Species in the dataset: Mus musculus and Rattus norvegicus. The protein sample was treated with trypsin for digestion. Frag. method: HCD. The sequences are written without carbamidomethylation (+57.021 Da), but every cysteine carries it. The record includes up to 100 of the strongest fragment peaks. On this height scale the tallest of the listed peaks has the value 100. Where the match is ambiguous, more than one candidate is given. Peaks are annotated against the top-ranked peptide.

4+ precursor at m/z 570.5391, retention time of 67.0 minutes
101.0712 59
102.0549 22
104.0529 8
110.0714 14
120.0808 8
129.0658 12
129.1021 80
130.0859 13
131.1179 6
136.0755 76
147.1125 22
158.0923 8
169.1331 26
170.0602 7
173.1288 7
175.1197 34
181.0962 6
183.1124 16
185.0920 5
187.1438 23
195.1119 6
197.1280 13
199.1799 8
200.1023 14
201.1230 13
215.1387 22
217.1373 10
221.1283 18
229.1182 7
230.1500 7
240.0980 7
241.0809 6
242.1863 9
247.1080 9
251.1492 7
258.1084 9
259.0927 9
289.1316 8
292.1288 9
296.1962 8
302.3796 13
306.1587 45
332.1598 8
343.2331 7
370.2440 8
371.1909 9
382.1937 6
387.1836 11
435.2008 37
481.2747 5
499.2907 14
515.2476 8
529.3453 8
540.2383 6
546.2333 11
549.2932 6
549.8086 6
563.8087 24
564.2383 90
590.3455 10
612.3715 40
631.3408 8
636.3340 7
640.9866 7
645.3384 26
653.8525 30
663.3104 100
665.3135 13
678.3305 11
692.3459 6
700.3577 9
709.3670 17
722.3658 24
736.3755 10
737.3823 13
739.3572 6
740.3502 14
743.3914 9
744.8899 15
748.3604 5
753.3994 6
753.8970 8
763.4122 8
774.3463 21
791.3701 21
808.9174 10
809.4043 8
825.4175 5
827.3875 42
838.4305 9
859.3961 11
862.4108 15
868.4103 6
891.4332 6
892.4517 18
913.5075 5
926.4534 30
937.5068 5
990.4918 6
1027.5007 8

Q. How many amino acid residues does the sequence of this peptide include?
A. Number of residues: 18.

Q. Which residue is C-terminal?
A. It is arginine (R).

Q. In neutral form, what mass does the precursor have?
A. Evaluating 4 × (m/z − 1.00728) gives 2278.127 Da.

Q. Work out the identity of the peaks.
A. y1 = 175.1197; y2 = 306.1587; y3 = 435.2008; y4 = 564.2383; y5 = 663.3104; y5++ = 332.1598; y6 = 791.3701; y7 = 862.4108; b2 = 242.1863; b3 = 370.2440; b4 = 499.2907; b5 = 612.3715; b9++ = 563.8087; b10++ = 645.3384; b11++ = 709.3670; b12++ = 744.8899; b13++ = 808.9174; y1-NH3 = 158.0923; y2-NH3 = 289.1316; y4-H2O = 546.2333; y6-NH3 = 774.3463; y6-H2O++ = 387.1836; b4-H2O = 481.2747; b10-H2O++ = 636.3340; b11-H2O++ = 700.3577; b12-NH3++ = 736.3755; int QA = 200.1023; int VE-CO = 201.1230; int VE = 229.1182; int QE-H2O = 240.0980; int EE-H2O = 241.0809; int QE = 258.1084; int EE = 259.0927; int YQ = 292.1288; int LQE = 371.1909; int KEQE = 515.2476; Q immonium = 101.0712; E immonium = 102.0549; M immonium = 104.0529; Y immonium = 136.0755

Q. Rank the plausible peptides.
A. {"KLQEIKEQEYQAQVEEMR": "high"}

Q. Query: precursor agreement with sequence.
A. Taking 570.5389 as the calculated m/z, the error equals +0.4 ppm.

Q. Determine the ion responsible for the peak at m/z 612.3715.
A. The peak at m/z 612.3715 is the ion b5, which here means the first 5 residues (KLQEI), charge 1+.

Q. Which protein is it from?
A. Citron Rho-interacting kinase (Cit, P49025, Mus musculus), residues 547 to 564 (shared; other genes: 1).